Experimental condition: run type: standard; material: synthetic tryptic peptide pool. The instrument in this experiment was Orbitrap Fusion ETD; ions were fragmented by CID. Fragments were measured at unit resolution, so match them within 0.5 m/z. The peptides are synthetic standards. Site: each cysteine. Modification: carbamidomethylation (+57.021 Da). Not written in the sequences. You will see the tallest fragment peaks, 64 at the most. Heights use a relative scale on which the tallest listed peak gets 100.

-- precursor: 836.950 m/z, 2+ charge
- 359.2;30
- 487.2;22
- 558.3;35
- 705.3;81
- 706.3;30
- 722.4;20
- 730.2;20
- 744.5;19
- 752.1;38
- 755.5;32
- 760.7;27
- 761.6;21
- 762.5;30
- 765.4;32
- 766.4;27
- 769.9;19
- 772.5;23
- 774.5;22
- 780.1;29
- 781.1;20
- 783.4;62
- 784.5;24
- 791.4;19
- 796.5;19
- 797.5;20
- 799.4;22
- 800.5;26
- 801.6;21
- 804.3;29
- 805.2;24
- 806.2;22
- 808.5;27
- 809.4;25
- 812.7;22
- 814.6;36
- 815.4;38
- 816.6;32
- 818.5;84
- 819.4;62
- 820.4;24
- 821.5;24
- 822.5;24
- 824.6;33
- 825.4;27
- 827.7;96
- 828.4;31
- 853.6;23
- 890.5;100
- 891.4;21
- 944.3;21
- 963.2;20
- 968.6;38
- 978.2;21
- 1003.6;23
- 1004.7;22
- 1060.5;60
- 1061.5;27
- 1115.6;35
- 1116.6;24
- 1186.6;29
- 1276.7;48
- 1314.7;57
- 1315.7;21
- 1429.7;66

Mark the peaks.
359.2: y3 | 487.2: y4 | 558.3: y5 | 705.3: y6 | 706.3: y6 isotope | 752.1: y14++ | 765.4: b8-H2O | 783.4: b8 | 784.5: b8 isotope | 827.7: parent-H2O++ | 890.5: y8 | 891.4: y8 isotope | 968.6: b10 | 1003.6: y9 | 1060.5: y10 | 1061.5: y10 isotope | 1115.6: b11 | 1116.6: b11 isotope | 1186.6: b12 | 1276.7: y12 | 1314.7: b13 | 1315.7: b13 isotope | 1429.7: b14

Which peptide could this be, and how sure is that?
1) AVLISEGLGQFAQDPK 0.99

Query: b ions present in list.
b8, b10, b11, b12, b13 and b14.

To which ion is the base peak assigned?
Ion y8 is the peak at m/z 890.5: the last 8 residues (GQFAQDPK), charge 1+.